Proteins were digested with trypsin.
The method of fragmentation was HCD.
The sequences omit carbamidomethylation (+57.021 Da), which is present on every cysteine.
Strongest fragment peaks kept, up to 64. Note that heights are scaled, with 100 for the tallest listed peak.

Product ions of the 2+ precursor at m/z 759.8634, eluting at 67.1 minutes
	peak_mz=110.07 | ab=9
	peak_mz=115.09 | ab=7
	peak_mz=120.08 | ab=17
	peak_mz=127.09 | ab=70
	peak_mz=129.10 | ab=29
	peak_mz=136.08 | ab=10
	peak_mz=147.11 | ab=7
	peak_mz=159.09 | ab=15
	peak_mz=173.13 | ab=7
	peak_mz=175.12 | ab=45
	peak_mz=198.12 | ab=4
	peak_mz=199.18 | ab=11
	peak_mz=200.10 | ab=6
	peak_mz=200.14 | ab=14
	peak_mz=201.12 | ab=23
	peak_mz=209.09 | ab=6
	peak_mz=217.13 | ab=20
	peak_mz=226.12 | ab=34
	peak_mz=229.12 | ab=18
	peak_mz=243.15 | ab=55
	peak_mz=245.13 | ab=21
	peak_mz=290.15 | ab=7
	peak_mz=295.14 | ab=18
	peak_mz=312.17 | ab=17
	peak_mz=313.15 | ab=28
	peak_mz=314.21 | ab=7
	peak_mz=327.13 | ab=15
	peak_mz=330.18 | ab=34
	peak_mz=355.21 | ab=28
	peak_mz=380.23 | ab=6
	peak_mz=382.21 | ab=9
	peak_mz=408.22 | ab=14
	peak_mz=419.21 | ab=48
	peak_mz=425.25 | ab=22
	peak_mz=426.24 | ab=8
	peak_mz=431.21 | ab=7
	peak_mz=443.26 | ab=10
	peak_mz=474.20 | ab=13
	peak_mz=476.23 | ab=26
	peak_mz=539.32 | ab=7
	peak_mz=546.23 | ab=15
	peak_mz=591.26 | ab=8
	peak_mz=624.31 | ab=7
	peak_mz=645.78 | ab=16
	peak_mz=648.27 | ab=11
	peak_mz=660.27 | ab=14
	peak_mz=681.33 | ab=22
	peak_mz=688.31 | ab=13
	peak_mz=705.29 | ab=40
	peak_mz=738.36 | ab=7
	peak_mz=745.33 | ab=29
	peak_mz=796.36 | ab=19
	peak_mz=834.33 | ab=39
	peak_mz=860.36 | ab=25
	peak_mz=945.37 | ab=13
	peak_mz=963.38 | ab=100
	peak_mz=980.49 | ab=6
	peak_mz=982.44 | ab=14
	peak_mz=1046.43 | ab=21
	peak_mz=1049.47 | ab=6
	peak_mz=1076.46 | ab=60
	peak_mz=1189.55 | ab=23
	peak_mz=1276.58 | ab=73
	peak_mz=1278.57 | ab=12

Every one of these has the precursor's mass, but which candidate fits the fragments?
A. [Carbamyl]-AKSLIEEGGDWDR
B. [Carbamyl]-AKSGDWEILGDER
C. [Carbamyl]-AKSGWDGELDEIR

Choose A, [Carbamyl]-AKSLIEEGGDWDR. Matched ions (b and y): 14 for A, 6 for B and 7 for C.

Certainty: 99%
Peaks accounted for:
| m/z | ion |
|---|---|
| 159.09 | immonium W |
| 173.13 | internal-SL-28 |
| 175.12 | y1 |
| 201.12 | internal-SL |
| 226.12 | b2-17 |
| 243.15 | b2 |
| 290.15 | y2 |
| 312.17 | b3-18 |
| 313.15 | b3-17 |
| 314.21 | internal-SLI |
| 330.18 | b3 |
| 425.25 | b4-18 |
| 426.24 | b4-17 |
| 443.26 | b4 |
| 476.23 | y3 |
| 539.32 | b5-17 |
| 591.26 | y4 |
| 648.27 | y5 |
| 705.29 | y6 |
| 834.33 | y7 |
| 945.37 | y8-18 |
| 963.38 | y8 |
| 1076.46 | y9 |
| 1189.55 | y10 |
| 1276.58 | y11 |